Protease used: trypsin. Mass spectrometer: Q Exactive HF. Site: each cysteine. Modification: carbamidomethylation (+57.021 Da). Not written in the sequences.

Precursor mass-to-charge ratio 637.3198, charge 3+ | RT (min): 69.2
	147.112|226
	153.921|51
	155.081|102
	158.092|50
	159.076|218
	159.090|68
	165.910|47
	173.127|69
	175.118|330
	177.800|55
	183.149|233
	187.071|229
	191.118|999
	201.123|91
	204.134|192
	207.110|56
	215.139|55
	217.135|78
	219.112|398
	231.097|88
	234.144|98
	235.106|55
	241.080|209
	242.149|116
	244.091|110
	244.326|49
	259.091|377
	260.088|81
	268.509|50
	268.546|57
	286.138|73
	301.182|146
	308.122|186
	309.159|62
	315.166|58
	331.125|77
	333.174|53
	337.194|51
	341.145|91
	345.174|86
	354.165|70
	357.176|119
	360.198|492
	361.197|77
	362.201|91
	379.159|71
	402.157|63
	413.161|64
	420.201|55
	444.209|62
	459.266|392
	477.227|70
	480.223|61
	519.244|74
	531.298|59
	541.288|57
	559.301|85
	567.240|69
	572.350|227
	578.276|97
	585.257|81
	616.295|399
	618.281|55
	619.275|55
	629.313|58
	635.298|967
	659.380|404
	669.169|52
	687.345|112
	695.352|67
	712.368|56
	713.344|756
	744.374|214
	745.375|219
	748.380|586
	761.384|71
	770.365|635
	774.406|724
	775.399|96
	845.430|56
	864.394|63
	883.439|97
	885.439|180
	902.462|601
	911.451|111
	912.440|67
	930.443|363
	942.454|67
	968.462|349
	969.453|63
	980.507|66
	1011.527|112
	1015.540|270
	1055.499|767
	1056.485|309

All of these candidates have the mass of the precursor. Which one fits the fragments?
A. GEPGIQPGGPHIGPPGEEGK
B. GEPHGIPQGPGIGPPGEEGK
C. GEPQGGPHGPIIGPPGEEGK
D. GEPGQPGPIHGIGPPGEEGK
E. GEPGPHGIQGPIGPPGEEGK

Candidate E. b and y ions matched to peaks: 11 for A, 11 for B, 10 for C, 11 for D and 13 for E.

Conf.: confident
What each peak is:
y1	147.112
y2	204.134
y3	333.174
y5	519.244
y6	616.295
y7	713.344
y7++	357.176
y8	770.365
y9	883.439
y10	980.507
b2	187.071
b4	341.145
b10	930.443
y3-H2O	315.166
y4-H2O	444.209
b10-H2O	912.440
b15-H2O++	687.345
a2	159.076
int PGPHGI	559.301
int PPGEEG	567.240